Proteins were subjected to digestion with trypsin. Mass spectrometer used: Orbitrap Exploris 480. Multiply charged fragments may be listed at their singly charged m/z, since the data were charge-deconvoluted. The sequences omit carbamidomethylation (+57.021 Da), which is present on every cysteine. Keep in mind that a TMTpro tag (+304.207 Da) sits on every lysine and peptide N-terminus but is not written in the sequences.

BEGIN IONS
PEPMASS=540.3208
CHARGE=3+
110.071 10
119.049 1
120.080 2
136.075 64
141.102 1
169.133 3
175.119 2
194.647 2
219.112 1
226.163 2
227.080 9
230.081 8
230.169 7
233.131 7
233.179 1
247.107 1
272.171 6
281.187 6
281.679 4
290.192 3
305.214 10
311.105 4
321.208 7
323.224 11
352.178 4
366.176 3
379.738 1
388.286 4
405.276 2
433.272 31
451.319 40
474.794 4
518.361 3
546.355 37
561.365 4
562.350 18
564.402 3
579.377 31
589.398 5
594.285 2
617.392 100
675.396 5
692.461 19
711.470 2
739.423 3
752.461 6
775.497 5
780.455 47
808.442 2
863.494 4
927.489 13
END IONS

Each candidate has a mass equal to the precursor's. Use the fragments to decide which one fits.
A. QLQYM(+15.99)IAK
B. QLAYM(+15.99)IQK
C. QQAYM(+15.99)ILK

The answer is B.

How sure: 99%
Peaks accounted for:
m/z 136.08: imm. Y
m/z 226.16: y1++
m/z 281.68: y2-NH3++
m/z 290.19: y2++
m/z 305.21: tag ion
m/z 311.11: int YM(+15.99)
m/z 405.28: a1+
m/z 433.27: b1+
m/z 451.32: y1+
m/z 518.36: a2+
m/z 546.36: b2+
m/z 561.37: y2-H2O+
m/z 562.35: y2-NH3+
m/z 579.38: y2+
m/z 589.40: a3+
m/z 617.39: b3+
m/z 692.46: y3+
m/z 752.46: a4+
m/z 775.50: y4-CH4SO+
m/z 780.46: b4+
m/z 863.49: b5-CH4SO+
m/z 927.49: b5+